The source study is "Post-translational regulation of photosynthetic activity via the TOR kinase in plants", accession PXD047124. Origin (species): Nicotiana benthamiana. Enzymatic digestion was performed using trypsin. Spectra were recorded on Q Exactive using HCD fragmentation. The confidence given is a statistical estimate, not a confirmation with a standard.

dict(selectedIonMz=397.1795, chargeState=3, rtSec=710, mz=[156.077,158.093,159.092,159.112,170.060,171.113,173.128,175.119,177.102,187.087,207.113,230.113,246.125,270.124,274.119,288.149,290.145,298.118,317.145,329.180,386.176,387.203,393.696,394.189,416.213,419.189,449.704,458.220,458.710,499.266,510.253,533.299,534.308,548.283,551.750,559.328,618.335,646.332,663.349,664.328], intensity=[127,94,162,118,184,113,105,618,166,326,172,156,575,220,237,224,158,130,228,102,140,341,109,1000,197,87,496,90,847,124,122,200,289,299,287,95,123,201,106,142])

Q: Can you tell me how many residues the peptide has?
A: Peptide length = 9 residues.

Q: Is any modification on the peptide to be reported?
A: Yes. To report: deamidation on Q7.

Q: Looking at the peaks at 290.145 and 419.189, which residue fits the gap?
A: Measured gap 129.044 versus residue mass 129.043: a match to glutamine (Q) with deamidation.

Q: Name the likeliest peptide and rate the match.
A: SWEPDRQ[Deamidated]DR, confident, 99%

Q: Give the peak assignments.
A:
mz,ion
158.09,y1-NH3
159.09,Imm-W
175.12,y1
246.13,a2
274.12,b2
288.15,y4²⁺
290.15,y2
386.18,b6²⁺
394.19,y6²⁺
419.19,y3
449.70,y7-H2O²⁺
458.71,y7²⁺
551.75,y8²⁺

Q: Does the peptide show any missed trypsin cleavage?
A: Total missed: 1 (after R6).